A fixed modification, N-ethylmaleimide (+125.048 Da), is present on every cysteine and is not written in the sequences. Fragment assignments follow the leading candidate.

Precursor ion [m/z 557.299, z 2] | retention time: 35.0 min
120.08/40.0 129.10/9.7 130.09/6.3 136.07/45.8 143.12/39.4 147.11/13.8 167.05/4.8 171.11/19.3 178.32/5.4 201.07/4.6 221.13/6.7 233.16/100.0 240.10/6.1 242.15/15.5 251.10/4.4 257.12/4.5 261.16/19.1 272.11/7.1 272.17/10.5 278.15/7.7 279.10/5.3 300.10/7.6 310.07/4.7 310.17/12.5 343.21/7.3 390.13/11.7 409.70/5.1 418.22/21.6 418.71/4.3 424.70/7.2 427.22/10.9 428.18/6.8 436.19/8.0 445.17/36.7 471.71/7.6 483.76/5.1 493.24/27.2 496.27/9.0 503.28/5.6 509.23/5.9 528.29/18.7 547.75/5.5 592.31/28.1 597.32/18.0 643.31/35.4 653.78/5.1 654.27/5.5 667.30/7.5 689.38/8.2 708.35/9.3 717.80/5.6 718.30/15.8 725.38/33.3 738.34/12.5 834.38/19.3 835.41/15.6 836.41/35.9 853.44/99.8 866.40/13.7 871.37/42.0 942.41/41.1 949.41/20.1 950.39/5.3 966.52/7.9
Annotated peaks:
147.11,y(1) +K
310.17,y(2) +Y
496.27,y(4) +SV
597.32,y(5) +T
725.38,y(6) +Q
853.44,y(7) +Q
427.22,y(7)++
966.52,y(8) +I
483.76,y(8)++
261.16,b(2) +FI
129.10,y(1)-H2O
130.09,y(1)-NH3
708.35,y(6)-NH3
836.41,y(7)-NH3
418.22,y(7)-H2O++
418.71,y(7)-NH3++
233.16,a(2)
242.15,int IQ
257.12,int QQ
120.08,imm(F)
136.07,imm(Y)
Shortlist: {"FIQQTSVYK": 0.99}
PTMs: none
Chemical formula: C52H80N12O15
Monoisotopic mass: 1112.5866 Da
Intensity explained: 48%
Bonds covered: 7 of 8
Organism: Rhodotorula toruloides

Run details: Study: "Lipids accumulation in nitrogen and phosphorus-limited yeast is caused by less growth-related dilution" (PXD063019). Organisms in this study: Yarrowia lipolytica and Rhodotorula toruloides. Sample conditions: strain: IFO0880; material: cells; method: label-free data-dependent acquisition, Orbitrap Fusion Lumos. Proteolysis was carried out with trypsin. Ion dissociation was performed by HCD.